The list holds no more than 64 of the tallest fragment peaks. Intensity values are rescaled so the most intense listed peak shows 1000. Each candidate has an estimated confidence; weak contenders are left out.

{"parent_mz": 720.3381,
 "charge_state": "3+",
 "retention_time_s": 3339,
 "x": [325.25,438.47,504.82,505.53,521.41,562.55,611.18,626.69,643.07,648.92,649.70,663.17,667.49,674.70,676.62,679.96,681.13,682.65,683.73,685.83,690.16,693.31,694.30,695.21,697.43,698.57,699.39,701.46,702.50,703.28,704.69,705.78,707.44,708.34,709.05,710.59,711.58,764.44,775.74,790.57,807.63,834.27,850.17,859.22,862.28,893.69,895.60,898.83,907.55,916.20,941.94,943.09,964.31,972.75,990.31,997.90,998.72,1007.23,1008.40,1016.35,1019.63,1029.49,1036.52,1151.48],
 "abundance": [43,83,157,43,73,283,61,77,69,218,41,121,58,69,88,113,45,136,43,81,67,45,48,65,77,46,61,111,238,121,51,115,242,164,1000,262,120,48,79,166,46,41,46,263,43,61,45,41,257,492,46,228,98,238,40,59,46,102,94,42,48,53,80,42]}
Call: NTINHNLNDDDEDKFNLK (prob. 0.99)
Modifications: none; Theoretical neutral mass: 2157.9927 Da; Matched intensity: 31%; Protein's organism: Saccharomyces cerevisiae; Order not shown by the fragments: L7-D9, D11-E12, K14-L17
Fragment assignments:
m/z 916.20: y15²⁺
m/z 562.55: y9²⁺
m/z 859.22: y14²⁺
m/z 972.75: y16²⁺
m/z 648.92: y16³⁺
m/z 790.57: y13²⁺
m/z 504.82: y8²⁺
m/z 682.65: y17³⁺
m/z 1007.23: b17²⁺
m/z 1036.52: b9
m/z 764.44: y6
m/z 694.30: b6
m/z 325.25: y5²⁺
m/z 1151.48: b10

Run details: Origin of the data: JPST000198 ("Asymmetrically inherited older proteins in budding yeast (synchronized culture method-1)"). The material is from Saccharomyces cerevisiae. Conditions of this sample: material: daughter cells; treatment: alpha-factor synchronization; time: one cell cycle after G1 release; fraction: fraction 5. The proteins underwent trypsin digestion. The instrument used was LTQ Orbitrap. Expect fragment mass errors of up to 0.5 m/z.